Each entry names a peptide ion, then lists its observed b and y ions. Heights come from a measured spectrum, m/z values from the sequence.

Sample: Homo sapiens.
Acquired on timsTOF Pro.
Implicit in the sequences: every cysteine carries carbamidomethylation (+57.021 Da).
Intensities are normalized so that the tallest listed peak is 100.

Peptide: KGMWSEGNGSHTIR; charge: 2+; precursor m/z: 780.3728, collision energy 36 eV
mass:317.164; I:81; ann:b3,
mass:389.251; I:39; ann:y3,
mass:503.243; I:79; ann:b4,
mass:526.310; I:61; ann:y4,
mass:613.342; I:84; ann:y5,
mass:670.363; I:65; ann:y6,
mass:719.318; I:100; ann:b6,
mass:784.406; I:73; ann:y7,
mass:841.427; I:87; ann:y8,
mass:890.383; I:65; ann:b8,
mass:970.470; I:63; ann:y9,
mass:1034.436; I:39; ann:b10,
mass:1057.502; I:40; ann:y10,
mass:1171.495; I:71; ann:b11,
mass:1243.581; I:16; ann:y11,
mass:1374.622; I:56; ann:y12,
mass:1385.627; I:37; ann:b13,
mass:1431.643; I:84; ann:y13

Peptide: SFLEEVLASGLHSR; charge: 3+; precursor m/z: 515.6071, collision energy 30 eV
mass:235.108; I:47; ann:b2,
mass:348.192; I:34; ann:b3,
mass:364.196; I:52; ann:y7++,
mass:399.210; I:22; ann:y3,
mass:420.738; I:59; ann:y8++,
mass:470.272; I:22; ann:y9++,
mass:569.315; I:55; ann:y5,
mass:599.315; I:67; ann:y11++,
mass:656.347; I:27; ann:y6,
mass:727.385; I:63; ann:y7,
mass:729.391; I:9; ann:y13++,
mass:840.469; I:100; ann:y8

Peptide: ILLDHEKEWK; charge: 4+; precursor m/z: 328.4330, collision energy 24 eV
mass:333.192; I:100; ann:y2,
mass:428.719; I:75; ann:y6++,
mass:462.235; I:82; ann:y3,
mass:486.233; I:72; ann:y7++,
mass:590.330; I:68; ann:y4,
mass:719.372; I:42; ann:y5,
mass:1197.626; I:17; ann:y9

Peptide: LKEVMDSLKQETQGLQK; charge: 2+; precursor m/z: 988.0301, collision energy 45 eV
mass:371.229; I:100; ann:b3,
mass:445.277; I:18; ann:y4,
mass:674.383; I:54; ann:y6,
mass:716.365; I:17; ann:b6,
mass:803.397; I:62; ann:b7,
mass:803.426; I:63; ann:y7,
mass:916.481; I:15; ann:b8,
mass:931.484; I:68; ann:y8,
mass:1172.634; I:15; ann:b10,
mass:1259.695; I:72; ann:y11,
mass:1530.783; I:88; ann:b13

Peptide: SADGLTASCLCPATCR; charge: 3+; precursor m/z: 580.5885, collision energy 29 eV
mass:274.103; I:43; ann:b3,
mass:703.326; I:78; ann:b8,
mass:705.320; I:100; ann:y12++,
mass:733.831; I:29; ann:y13++,
mass:791.345; I:86; ann:y14++,
mass:826.863; I:49; ann:y15++

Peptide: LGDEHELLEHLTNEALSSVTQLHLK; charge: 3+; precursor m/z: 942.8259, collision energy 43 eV
mass:415.182; I:42; ann:b4,
mass:463.277; I:100; ann:y8++,
mass:552.241; I:26; ann:b5,
mass:638.398; I:11; ann:y5,
mass:643.822; I:54; ann:b11++,
mass:681.284; I:69; ann:b6,
mass:694.346; I:22; ann:b12++,
mass:739.446; I:39; ann:y6,
mass:751.368; I:24; ann:b13++,
mass:794.368; I:11; ann:b7,
mass:815.889; I:50; ann:b14++,
mass:827.462; I:58; ann:y15++,
mass:851.408; I:79; ann:b15++,
mass:907.950; I:10; ann:b16++,
mass:925.547; I:55; ann:y8,
mass:951.466; I:74; ann:b17++,
mass:994.982; I:10; ann:b18++,
mass:1012.579; I:11; ann:y9,
mass:1036.495; I:33; ann:b9,
mass:1044.516; I:48; ann:b19++,
mass:1073.597; I:79; ann:y19++,
mass:1125.663; I:43; ann:y10,
mass:1325.742; I:24; ann:y12

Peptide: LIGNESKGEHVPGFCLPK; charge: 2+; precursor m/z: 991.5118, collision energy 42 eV
mass:398.240; I:100; ann:b4,
mass:517.280; I:47; ann:y4,
mass:527.282; I:51; ann:b5,
mass:742.409; I:21; ann:b7,
mass:818.423; I:100; ann:y7,
mass:928.473; I:81; ann:b9,
mass:1164.601; I:81; ann:b11

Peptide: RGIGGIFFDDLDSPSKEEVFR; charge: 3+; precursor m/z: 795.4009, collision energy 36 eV
mass:322.187; I:21; ann:y2,
mass:327.214; I:16; ann:b3,
mass:351.208; I:35; ann:b7++,
mass:404.222; I:35; ann:y6++,
mass:421.256; I:14; ann:y3,
mass:424.742; I:5; ann:b8++,
mass:441.257; I:51; ann:b5,
mass:447.738; I:35; ann:y7++,
mass:482.256; I:19; ann:b9++,
mass:496.264; I:53; ann:y8++,
mass:539.769; I:26; ann:b10++,
mass:539.780; I:100; ann:y9++,
mass:550.298; I:34; ann:y4,
mass:554.341; I:65; ann:b6,
mass:596.311; I:19; ann:b11++,
mass:597.293; I:48; ann:y10++,
mass:653.825; I:51; ann:b12++,
mass:653.836; I:58; ann:y11++,
mass:679.341; I:26; ann:y5,
mass:697.341; I:30; ann:b13++,
mass:701.409; I:32; ann:b7,
mass:711.349; I:31; ann:y12++,
mass:768.862; I:12; ann:y13++,
mass:789.383; I:47; ann:b15++,
mass:807.436; I:24; ann:y6,
mass:842.397; I:28; ann:y14++,
mass:848.478; I:40; ann:b8,
mass:894.468; I:25; ann:y7,
mass:917.952; I:22; ann:b17++,
mass:963.505; I:20; ann:b9,
mass:982.473; I:36; ann:b18++,
mass:991.521; I:32; ann:y8,
mass:1032.008; I:43; ann:b19++,
mass:1078.532; I:30; ann:b10,
mass:1078.553; I:74; ann:y9,
mass:1105.542; I:35; ann:b20++,
mass:1191.616; I:16; ann:b11,
mass:1193.580; I:14; ann:y10,
mass:1306.643; I:25; ann:b12,
mass:1306.664; I:13; ann:y11,
mass:1393.675; I:19; ann:b13,
mass:1421.691; I:13; ann:y12,
mass:1536.718; I:40; ann:y13

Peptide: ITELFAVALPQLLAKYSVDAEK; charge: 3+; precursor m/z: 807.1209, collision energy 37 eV
mass:215.139; I:100; ann:b2,
mass:457.266; I:78; ann:b4,
mass:470.243; I:21; ann:y8++,
mass:675.371; I:63; ann:b6,
mass:774.440; I:63; ann:b7,
mass:982.049; I:85; ann:y18++,
mass:1038.591; I:9; ann:y19++,
mass:1103.112; I:84; ann:y20++

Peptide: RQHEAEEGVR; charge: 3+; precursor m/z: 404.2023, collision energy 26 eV
mass:211.617; I:55; ann:b3++,
mass:274.187; I:24; ann:y2,
mass:276.138; I:58; ann:b4++,
mass:285.167; I:15; ann:b2,
mass:311.656; I:67; ann:b5++,
mass:331.209; I:28; ann:y3,
mass:422.226; I:100; ann:b3,
mass:460.251; I:52; ann:y4,
mass:463.720; I:32; ann:y8++,
mass:551.268; I:18; ann:b4,
mass:589.294; I:59; ann:y5,
mass:622.306; I:21; ann:b5,
mass:660.331; I:75; ann:y6,
mass:789.374; I:15; ann:y7

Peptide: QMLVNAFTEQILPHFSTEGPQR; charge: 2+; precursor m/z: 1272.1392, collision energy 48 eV
mass:457.252; I:42; ann:y4,
mass:657.339; I:77; ann:b6,
mass:774.374; I:100; ann:y7,
mass:804.407; I:63; ann:b7,
mass:1155.554; I:84; ann:y10,
mass:1381.722; I:23; ann:y12